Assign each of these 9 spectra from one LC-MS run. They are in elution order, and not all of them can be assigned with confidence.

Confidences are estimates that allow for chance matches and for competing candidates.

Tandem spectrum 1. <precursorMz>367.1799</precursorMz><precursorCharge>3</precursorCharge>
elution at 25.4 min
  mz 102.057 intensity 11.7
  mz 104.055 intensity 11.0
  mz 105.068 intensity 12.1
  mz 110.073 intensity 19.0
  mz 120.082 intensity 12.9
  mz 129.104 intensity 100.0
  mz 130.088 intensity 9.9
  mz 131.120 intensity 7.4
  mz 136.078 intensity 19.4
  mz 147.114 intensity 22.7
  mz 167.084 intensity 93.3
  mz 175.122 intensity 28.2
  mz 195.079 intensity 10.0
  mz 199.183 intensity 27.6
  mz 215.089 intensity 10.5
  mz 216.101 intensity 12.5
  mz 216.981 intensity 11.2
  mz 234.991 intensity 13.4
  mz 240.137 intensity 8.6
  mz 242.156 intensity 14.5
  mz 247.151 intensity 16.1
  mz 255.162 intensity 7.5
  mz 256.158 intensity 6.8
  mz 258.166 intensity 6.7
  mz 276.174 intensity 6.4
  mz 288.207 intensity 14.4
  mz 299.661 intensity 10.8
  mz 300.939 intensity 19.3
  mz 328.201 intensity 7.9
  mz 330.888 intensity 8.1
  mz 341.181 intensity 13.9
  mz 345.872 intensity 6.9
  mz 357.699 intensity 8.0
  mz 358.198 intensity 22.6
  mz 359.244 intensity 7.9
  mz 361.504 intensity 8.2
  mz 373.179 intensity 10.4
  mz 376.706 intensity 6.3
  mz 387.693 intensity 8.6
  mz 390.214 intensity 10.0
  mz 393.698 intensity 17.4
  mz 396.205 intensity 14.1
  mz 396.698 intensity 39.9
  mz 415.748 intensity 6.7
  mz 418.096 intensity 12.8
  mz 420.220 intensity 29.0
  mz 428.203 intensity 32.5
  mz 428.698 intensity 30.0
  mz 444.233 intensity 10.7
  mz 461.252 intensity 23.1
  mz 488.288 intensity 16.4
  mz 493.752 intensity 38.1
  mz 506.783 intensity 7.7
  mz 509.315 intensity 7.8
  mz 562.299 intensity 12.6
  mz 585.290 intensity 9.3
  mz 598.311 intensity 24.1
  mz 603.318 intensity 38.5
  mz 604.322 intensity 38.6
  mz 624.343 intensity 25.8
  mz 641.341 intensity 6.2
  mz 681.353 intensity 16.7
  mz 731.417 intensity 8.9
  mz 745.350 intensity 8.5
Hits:
1. EMSQDSFKK (0.90)
Peak annotations:
147.114 → y1 +K
509.315 → y4 +SFK
255.162 → y4 2+
624.343 → y5 +D
376.706 → y6 2+ +Q
420.220 → y7 2+ +S
129.104 → y1-H2O
130.088 → y1-NH3
102.057 → a1
361.504 → p-NH3 3+
104.055 → immonium M
120.082 → immonium F
Likely co-fragmented peptide: ILQM[+15.9949]HANTR (3+), giving y1 175.122, y3 390.214, y4 461.252, y5 598.311, y6 745.350

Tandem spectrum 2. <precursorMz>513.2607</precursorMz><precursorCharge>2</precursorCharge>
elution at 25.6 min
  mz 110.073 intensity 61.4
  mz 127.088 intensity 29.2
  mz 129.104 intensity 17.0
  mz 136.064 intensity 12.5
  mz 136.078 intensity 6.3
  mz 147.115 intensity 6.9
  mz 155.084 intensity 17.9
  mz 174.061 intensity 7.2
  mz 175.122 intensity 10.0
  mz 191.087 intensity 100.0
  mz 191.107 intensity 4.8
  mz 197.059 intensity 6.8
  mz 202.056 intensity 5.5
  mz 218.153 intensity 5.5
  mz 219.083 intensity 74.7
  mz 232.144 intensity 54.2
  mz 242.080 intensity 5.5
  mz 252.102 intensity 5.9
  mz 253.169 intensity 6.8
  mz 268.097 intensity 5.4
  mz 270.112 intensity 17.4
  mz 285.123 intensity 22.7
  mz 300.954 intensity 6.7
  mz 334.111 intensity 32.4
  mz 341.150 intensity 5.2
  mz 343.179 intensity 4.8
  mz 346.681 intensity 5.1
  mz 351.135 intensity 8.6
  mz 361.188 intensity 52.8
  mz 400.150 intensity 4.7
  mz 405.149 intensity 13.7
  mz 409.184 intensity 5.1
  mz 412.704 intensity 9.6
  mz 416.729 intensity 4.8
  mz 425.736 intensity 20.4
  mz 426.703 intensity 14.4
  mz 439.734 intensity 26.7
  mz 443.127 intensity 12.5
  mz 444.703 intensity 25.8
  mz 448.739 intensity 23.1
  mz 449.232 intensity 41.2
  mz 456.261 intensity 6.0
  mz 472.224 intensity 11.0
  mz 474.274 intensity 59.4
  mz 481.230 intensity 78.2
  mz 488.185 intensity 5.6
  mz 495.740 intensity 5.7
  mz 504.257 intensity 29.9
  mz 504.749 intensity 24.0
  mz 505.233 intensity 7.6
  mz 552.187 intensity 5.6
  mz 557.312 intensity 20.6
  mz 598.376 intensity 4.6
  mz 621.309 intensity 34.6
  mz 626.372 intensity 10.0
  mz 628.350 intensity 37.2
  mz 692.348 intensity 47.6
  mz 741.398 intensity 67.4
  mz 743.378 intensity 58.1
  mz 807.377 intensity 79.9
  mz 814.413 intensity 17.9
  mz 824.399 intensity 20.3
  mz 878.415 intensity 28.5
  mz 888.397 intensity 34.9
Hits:
1. LRGEGLDHE (0.98)
Peak annotations:
285.123 → y2 +HE
400.150 → y3 +D
456.261 → b4
626.372 → b6 +GL
741.398 → b7 +D
439.734 → b8 2+ +H
341.150 → y6-H2O 2+
253.169 → b2-NH3
598.376 → a6
504.257 → p-H2O 2+
504.749 → p-NH3 2+
110.073 → immonium H
Likely co-fragmented peptide: M[+15.9949]ADAM[+15.9949]IEGR (2+), giving y1 175.122, b2 219.083, y2 232.144, b3 334.111, y3 361.188, b4 405.149, y4 474.274, b5 552.187, y5 621.309, y6 692.348, y7 807.377, y8 878.415

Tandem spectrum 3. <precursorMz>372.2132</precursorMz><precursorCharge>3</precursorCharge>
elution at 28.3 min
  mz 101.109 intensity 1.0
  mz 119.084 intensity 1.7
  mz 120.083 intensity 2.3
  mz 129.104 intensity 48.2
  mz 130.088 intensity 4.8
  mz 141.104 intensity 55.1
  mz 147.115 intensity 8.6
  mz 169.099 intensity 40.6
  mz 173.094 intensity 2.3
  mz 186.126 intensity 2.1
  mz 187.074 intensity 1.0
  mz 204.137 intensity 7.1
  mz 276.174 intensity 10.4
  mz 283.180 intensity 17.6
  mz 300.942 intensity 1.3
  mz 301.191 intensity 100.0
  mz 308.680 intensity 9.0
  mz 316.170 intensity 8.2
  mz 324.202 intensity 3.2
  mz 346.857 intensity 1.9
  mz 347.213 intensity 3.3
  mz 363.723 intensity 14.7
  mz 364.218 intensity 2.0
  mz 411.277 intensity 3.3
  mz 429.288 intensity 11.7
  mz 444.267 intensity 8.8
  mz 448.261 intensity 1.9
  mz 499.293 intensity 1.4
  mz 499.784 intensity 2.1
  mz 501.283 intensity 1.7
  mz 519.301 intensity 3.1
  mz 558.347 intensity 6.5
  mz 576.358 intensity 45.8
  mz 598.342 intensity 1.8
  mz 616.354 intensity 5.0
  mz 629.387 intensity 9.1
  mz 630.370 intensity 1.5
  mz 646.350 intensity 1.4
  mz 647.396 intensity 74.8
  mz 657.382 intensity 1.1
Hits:
1. IGESPIKADGK (0.60)
Peak annotations:
147.115 → y1 +K
204.137 → y2 +G
130.088 → y1-NH3

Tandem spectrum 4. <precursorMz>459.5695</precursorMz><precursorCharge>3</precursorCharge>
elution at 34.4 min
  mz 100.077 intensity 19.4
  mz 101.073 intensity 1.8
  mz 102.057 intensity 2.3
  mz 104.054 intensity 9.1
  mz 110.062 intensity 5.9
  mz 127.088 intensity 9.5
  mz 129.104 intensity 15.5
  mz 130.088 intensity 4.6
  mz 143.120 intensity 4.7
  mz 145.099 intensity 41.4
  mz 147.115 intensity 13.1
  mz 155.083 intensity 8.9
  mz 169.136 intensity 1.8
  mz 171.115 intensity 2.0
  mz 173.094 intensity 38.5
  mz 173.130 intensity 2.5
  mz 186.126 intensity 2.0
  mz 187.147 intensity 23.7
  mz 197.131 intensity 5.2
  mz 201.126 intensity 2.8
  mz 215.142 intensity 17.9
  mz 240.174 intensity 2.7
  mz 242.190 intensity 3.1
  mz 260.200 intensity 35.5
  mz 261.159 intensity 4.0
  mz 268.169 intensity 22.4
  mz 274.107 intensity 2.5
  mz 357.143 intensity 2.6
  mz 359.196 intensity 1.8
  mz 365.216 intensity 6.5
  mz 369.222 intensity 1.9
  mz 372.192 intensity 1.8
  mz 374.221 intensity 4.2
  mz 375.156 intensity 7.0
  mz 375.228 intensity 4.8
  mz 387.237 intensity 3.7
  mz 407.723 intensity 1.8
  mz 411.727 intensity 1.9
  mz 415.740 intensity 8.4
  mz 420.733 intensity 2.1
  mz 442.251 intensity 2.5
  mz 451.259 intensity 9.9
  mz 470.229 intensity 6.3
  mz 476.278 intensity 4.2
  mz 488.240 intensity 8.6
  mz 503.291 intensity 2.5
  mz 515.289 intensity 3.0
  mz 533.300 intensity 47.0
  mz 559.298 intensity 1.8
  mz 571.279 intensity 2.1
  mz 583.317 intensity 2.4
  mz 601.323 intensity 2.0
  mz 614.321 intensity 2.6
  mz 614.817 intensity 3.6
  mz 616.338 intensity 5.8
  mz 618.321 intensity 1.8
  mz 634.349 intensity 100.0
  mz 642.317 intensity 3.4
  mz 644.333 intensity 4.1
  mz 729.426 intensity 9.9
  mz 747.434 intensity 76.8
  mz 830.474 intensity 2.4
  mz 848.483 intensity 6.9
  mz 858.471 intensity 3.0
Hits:
1. MQKLEEDLENK (0.90)
Peak annotations:
147.115 → y1 +K
261.159 → y2 +N
503.291 → y4 +LE
618.321 → y5 +D
559.298 → y9 2+
129.104 → y1-H2O
130.088 → y1-NH3
372.192 → y3-H2O
614.321 → y10-H2O 2+
614.817 → y10-NH3 2+
101.073 → immonium Q
102.057 → immonium E
104.054 → immonium M
Likely co-fragmented peptide: ATLTGTDLK (2+), giving b2 173.094, y2 260.200, y3 375.228, y4 476.278, y5 533.300, y6 634.349, y7 747.434, y8 848.483

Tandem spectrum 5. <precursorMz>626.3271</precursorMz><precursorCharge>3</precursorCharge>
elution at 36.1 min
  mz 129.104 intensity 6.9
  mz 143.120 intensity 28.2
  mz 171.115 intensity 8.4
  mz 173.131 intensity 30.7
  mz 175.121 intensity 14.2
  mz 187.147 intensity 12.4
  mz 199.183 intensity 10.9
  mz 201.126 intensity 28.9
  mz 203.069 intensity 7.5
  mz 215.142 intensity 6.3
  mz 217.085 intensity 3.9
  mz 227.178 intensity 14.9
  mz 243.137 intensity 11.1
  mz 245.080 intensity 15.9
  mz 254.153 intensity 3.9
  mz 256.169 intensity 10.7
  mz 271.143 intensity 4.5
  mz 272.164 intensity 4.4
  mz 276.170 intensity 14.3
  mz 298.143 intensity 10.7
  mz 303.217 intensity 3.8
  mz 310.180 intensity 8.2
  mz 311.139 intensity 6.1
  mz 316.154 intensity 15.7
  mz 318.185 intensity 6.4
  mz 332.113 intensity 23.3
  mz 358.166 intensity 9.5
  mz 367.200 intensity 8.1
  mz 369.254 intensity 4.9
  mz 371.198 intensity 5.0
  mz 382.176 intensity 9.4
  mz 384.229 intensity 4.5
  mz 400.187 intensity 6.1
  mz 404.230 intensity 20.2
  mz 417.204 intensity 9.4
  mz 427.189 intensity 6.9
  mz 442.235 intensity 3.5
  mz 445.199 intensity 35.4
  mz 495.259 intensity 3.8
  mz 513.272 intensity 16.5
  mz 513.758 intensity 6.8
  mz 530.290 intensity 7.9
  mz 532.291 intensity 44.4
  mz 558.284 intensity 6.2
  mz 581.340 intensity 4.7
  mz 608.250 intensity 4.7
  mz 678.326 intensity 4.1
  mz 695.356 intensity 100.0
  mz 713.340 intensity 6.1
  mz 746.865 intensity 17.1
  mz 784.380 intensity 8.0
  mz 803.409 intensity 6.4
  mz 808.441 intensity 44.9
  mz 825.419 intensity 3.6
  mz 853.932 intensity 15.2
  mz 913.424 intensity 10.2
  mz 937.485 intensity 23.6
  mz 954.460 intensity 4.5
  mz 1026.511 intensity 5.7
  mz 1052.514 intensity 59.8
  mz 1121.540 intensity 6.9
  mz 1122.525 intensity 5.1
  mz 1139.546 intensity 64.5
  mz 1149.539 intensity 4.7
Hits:
1. GITINTSHVEYETEKR (0.90)
Peak annotations:
175.121 → y1 +R
303.217 → y2 +K
825.419 → y6
954.460 → y7 +E
746.865 → y12 2+
803.409 → y13 2+ +I
853.932 → y14 2+ +T
171.115 → b2 +GI
272.164 → b3 +T
254.153 → b3-H2O
143.120 → a2
Likely co-fragmented peptide: ISDELYQQTR (2+), giving b2 201.126, y2 276.170, b3 316.154, y3 404.230, b4 445.199, y4 532.291, b5 558.284, y5 695.356, y6 808.441, y7 937.485, y8 1052.514, y9 1139.546

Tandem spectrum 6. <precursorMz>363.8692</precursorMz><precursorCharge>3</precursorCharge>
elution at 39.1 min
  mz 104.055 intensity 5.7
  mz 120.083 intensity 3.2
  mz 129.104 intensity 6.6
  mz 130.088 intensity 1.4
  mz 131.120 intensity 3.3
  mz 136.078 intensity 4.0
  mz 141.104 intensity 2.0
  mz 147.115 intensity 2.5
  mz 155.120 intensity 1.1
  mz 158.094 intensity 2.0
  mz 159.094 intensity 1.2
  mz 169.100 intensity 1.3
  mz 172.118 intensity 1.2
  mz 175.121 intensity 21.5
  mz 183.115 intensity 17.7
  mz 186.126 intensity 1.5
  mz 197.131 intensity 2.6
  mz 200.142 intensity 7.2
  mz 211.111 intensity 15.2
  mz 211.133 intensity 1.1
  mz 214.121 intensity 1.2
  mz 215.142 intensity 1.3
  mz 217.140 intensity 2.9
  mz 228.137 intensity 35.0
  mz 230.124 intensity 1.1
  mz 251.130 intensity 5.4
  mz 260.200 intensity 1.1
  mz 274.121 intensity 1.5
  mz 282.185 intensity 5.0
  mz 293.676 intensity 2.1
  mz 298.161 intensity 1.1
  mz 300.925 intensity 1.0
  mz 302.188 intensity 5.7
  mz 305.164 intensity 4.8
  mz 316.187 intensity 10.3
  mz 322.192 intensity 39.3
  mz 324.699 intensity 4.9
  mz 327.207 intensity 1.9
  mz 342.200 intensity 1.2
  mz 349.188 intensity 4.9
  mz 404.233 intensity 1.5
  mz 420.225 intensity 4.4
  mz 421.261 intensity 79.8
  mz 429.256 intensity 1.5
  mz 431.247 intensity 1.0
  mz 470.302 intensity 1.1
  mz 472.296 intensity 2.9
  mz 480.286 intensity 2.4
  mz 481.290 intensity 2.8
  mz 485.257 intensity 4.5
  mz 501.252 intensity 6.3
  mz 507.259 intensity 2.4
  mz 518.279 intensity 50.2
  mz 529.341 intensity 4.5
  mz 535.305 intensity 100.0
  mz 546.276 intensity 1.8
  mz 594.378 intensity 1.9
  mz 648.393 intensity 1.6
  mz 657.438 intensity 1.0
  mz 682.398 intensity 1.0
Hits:
1. MDWKPATIK (0.90)
Peak annotations:
147.115 → y1 +K
260.200 → y2 +I
529.341 → y5 +PAT
657.438 → y6 +K
130.088 → y1-NH3
172.118 → y3-H2O 2+
104.055 → immonium M
159.094 → immonium W

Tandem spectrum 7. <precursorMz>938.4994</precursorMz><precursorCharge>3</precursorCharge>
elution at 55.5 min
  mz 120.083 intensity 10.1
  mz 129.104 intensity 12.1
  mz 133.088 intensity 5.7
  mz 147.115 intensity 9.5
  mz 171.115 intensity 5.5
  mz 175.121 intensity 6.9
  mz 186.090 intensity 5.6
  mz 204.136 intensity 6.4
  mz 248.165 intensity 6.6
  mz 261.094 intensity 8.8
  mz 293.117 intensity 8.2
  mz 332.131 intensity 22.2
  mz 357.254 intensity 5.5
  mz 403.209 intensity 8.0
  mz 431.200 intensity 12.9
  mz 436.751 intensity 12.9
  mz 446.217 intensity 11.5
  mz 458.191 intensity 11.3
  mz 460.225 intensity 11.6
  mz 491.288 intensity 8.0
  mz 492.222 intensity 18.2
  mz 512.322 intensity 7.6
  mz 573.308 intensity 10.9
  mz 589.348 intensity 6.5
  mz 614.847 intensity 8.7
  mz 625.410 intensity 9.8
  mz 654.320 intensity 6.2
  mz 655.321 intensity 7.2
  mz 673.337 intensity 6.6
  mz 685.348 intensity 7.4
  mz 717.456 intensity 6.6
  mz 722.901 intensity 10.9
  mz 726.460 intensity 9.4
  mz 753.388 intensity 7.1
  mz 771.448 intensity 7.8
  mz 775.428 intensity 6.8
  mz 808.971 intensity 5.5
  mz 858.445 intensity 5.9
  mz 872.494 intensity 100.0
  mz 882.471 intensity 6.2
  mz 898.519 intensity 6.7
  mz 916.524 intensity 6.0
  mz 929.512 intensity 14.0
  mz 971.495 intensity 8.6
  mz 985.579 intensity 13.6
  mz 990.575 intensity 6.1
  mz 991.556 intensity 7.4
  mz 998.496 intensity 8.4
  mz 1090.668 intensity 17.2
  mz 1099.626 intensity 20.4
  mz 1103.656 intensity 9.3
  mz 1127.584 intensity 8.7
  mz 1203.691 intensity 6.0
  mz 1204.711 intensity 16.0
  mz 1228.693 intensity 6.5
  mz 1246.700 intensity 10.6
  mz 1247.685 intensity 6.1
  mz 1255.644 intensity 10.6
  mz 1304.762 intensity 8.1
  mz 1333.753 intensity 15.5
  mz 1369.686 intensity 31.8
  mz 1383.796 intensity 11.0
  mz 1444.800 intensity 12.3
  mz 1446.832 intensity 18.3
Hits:
1. RLLELTGDNDQNPTFNLPSSEIIAR (0.99)
Peak annotations:
175.121 → y1 +R
872.494 → y8
436.751 → y8 2+
985.579 → y9 +L
1099.626 → y10 +N
1246.700 → y11 +F
1444.800 → y13 +PT
722.901 → y13 2+
512.322 → b4
625.410 → b5 +L
726.460 → b6 +T
898.519 → b8 +GD
1127.584 → b10 +ND
1255.644 → b11 +Q
1369.686 → b12 +N
685.348 → b12 2+
971.495 → b17 2+
1228.693 → y11-H2O
614.847 → y11-H2O 2+
460.225 → NPTF internal
573.308 → PTFNL internal
120.083 → immonium F

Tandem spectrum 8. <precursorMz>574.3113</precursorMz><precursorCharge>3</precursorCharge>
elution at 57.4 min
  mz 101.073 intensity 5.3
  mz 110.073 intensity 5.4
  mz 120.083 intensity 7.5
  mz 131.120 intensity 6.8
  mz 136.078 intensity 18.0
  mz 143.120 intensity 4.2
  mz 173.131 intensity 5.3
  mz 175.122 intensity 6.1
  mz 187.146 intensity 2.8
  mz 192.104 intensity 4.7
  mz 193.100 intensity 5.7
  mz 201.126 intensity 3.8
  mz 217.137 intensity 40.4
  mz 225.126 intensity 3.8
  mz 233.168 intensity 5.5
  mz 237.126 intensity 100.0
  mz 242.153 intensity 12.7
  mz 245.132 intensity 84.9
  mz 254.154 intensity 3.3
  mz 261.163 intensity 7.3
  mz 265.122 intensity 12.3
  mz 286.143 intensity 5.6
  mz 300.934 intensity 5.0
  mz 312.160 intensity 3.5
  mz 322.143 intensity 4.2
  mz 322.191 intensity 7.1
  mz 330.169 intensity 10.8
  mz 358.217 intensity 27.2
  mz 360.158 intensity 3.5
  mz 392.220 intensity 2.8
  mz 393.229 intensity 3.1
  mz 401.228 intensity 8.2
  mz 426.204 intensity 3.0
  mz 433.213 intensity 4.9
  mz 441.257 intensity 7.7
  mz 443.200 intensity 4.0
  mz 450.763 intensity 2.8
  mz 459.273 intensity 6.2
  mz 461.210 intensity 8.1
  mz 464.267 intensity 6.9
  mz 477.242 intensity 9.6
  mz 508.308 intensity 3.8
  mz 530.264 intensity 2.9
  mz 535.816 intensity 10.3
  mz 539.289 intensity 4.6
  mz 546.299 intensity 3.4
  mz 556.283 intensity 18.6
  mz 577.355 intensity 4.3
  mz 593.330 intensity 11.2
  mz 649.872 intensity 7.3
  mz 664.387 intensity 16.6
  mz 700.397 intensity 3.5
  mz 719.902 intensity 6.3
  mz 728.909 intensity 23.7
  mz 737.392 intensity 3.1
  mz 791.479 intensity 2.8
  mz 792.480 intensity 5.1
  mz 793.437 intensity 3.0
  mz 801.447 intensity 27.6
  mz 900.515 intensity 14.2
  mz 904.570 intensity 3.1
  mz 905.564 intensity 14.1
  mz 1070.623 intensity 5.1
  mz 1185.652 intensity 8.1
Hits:
1. TYGTIDGLVHSIAFAR (0.99)
Peak annotations:
175.122 → y1 +R
393.229 → y3 +FA
464.267 → y4 +A
577.355 → y5 +I
664.387 → y6 +S
801.447 → y7 +H
401.228 → y7 2+
900.515 → y8 +V
450.763 → y8 2+
1070.623 → y10 +GL
535.816 → y10 2+
1185.652 → y11 +D
593.330 → y11 2+
649.872 → y12 2+ +I
700.397 → y13 2+ +T
728.909 → y14 2+ +G
265.122 → b2 +TY
322.143 → b3 +G
392.220 → y7-H2O 2+
719.902 → y14-H2O 2+
237.126 → a2
173.131 → SI-CO internal
201.126 → SI internal
286.143 → IDG internal
312.160 → TID-H2O internal
330.169 → TID internal
110.073 → immonium H
120.083 → immonium F
136.078 → immonium Y

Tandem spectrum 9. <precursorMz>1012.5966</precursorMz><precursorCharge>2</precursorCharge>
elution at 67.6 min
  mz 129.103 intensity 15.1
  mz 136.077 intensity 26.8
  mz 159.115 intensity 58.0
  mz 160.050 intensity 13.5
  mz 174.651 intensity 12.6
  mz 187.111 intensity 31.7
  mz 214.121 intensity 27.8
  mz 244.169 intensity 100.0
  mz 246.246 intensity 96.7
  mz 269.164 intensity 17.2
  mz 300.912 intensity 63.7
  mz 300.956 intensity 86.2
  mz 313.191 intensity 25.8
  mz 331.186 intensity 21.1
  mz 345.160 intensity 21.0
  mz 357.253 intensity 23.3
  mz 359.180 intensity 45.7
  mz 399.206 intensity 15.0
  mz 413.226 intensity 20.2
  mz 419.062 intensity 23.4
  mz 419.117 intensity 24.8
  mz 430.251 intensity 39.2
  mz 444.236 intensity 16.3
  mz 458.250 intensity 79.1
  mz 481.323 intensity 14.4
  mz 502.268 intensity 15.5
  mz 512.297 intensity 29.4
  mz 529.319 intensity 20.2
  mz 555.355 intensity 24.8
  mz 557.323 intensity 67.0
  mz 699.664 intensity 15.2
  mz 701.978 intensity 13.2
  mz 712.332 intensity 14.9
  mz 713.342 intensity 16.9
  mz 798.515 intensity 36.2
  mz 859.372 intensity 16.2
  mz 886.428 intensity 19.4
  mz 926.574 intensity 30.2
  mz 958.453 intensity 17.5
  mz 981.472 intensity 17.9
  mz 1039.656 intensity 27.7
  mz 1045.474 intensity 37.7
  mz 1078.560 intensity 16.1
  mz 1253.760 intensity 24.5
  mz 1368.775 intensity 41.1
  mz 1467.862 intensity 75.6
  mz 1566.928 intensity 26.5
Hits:
1. VGGMLVVDDVLQGGTILLPK (0.90)
Peak annotations:
244.169 → y2 +PK
357.253 → y3 +L
798.515 → y8
926.574 → y9 +Q
1039.656 → y10 +L
1253.760 → y12 +DV
1368.775 → y13 +D
1467.862 → y14 +V
1566.928 → y15 +V
214.121 → b3 +VGG
345.160 → b4 +M
458.250 → b5 +L
557.323 → b6 +V
886.428 → b9 +VDD
129.103 → a2
430.251 → a5
529.319 → a6
359.180 → GGML internal

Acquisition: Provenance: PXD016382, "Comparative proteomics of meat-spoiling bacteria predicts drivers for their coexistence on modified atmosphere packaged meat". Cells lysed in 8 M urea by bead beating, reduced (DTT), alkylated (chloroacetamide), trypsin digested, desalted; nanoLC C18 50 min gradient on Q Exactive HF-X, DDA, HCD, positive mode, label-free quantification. Conditions of this sample: material: bacterial cells; medium: meat simulation medium; time: exponential growth phase. Digestion: trypsin. Fragment spectra were generated by HCD and measured on Q Exactive HF-X.